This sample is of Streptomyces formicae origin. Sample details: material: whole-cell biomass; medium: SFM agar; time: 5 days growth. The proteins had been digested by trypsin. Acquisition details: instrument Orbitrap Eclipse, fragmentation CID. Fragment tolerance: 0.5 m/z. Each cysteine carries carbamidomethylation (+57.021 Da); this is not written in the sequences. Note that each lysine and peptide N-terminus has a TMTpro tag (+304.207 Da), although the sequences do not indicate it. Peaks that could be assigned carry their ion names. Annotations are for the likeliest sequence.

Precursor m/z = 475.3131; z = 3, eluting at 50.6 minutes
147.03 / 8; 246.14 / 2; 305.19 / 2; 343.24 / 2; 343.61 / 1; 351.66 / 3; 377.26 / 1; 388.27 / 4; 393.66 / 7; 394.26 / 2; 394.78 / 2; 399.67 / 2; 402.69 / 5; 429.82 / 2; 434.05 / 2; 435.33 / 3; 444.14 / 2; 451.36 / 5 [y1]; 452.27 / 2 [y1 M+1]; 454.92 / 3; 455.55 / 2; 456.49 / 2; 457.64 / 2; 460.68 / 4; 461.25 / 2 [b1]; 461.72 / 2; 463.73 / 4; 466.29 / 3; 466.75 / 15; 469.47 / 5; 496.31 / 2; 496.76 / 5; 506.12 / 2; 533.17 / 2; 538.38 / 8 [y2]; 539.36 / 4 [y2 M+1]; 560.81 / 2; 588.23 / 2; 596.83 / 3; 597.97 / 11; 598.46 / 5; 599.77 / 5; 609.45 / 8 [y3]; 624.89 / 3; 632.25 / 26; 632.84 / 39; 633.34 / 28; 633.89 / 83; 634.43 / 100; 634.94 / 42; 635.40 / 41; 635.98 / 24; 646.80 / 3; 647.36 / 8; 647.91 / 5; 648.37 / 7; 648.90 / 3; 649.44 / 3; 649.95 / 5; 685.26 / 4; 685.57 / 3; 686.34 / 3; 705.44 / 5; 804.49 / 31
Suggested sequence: RLQIASK (90%)
Molecular formula: C51[13C]14H116N14[15N]4O16 | Precursor error: +0.5 ppm | Cleavages seen: 4 of 6 | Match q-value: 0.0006 | Protein: Probable cell division protein WhiA (whiA, A0A291Q574) | Position in protein: 168-174 | Precursor neutral mass: 1422.917 Da | Order not shown by the fragments: L2-I4